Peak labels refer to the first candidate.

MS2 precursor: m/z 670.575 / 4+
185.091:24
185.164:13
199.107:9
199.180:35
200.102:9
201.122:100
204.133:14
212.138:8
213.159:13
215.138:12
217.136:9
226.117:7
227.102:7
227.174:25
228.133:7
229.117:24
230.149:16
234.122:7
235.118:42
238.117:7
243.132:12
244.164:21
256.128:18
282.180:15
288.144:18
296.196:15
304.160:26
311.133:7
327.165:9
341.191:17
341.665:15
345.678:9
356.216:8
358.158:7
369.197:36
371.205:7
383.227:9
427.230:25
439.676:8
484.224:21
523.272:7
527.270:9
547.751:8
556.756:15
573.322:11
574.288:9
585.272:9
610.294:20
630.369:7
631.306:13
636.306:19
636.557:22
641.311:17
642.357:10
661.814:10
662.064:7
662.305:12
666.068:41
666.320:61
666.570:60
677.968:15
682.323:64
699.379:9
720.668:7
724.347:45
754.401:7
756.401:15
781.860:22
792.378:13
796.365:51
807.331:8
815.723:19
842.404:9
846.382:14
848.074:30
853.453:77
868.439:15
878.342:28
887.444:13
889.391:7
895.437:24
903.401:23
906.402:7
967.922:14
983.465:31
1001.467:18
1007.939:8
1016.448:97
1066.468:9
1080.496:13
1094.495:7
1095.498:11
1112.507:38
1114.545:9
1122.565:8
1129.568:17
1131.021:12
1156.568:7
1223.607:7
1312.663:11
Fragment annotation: y2 +ER at 304.160 | y5^2 +TRE at 345.678 | y9^2 at 574.288 | y10^2 +N at 631.306 | y11^2 +W at 724.347 | y12^2 +D at 781.860 | y13^2 +E at 846.382 | y14^2 +N at 903.401 | y15^2 +E at 967.922 | y16^2 +P at 1016.448 | y16^3 at 677.968 | y17^2 +K at 1080.496 | y17^3 at 720.668 | y18^2 +T at 1131.021 | y20^3 +AL at 815.723 | y21^3 +P at 848.074 | y21^4 at 636.306 | b2 +HP at 235.118 | y7-NH3 at 889.391 | y16-NH3^2 at 1007.939 | b3-H2O at 288.144 | b6-H2O at 630.369 | precursor-H2O^4 at 666.068 | precursor-NH3^4 at 666.320 | int PAL at 282.180 | int PALT at 383.227 | y21^4 13C at 636.557 | precursor-NH3^4 13C at 666.570
ID: HPALTKPENEDWNLQSETREER
P(correct): 99%
Modified residues: none
Chemical formula: C113H175N35O41
Explained intensity: 36%
Residues the ladder does not order: A3-L4, L14-E17, T18-E20, E21-R22

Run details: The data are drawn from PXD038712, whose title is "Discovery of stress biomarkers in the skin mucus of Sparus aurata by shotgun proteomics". Organism of origin: Sparus aurata. Conditions of this sample: material: skin mucus; treatment: hypoxia. Enzyme: trypsin. The spectra were recorded on Q Exactive.